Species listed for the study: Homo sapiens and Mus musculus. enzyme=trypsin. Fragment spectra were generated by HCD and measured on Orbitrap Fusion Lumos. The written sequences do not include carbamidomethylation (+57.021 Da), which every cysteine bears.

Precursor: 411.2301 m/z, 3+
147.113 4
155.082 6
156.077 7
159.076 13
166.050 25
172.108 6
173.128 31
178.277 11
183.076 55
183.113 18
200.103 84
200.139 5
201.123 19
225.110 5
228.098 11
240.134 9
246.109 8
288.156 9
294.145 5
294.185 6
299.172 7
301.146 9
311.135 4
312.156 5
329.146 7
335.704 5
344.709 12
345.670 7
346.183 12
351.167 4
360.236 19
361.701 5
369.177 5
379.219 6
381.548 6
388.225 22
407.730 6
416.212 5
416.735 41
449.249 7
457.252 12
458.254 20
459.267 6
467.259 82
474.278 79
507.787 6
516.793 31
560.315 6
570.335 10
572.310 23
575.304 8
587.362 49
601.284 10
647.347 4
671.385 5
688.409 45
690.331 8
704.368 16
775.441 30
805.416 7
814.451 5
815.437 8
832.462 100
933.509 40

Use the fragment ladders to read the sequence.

The precursor m/z of 411.2301 at charge 3+ translates to a neutral mass of 1230.668 Da.

y ladder, read from the C-terminal end, beginning with water plus a proton (19.018):
y1 147.113: +128.095 = K
y3 360.236: +213.123 = a gap that may be G + R, or N + V (this step gives no order)
y4 474.278: +114.042 = N
y5 587.362: +113.084 = L/I
y6 688.409: +101.047 = T
y7 775.441: +87.032 = S
y8 832.462: +57.021 = G
y9 933.509: +101.047 = T
Step from the final y ion to the whole peptide (MH+): 298.17 = an unresolved gap

The b-ion series, read from the N-terminus, with a start of 1.007 (one proton):
b2 200.103: +199.096 = a gap that may be A + Q (this step gives no order)
b3 299.172: +99.069 = V

What the steps support is [199.096 Da]VTGSTLN[213.123 Da]K; they leave the rest open. Leu and Ile weigh the same, so both are written L.

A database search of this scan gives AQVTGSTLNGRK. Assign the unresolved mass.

199.096 Da is AQ, whose residues add up to 199.096.
213.123 Da is GR, whose residues add up to 213.123.
The peptide's calculated mass is 1230.668 Da.

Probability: 0.99
Fragment ions: 832.462: y_8, 200.103: b_2, 467.259: y_9++, 474.278: y_4, 183.076: b_2-NH3, 587.362: y_5, 688.409: y_6, 416.735: y_8++, 933.509: y_9, 516.793: y_10++, 173.128: internal VT-CO, 775.441: y_7, 572.310: y_11-NH3++, 388.225: y_7++, 458.254: y_9-H2O++, 360.236: y_3, 201.123: internal VT, 183.113: internal VT-H2O, 159.076: internal TG, 457.252: y_4-NH3, 344.709: y_6++, 228.098: internal TGS-H2O, 570.335: y_5-NH3, 815.437: y_8-NH3, 246.109: internal TGS, 299.172: b_3, 407.730: y_8-H2O++, 294.185: y_5++, 379.219: y_7-H2O++, 172.108: a_2, 507.787: y_10-H2O++, 671.385: y_6-NH3, 814.451: y_8-H2O, 416.212: internal STLN, 335.704: y_6-H2O++, 147.113: y_1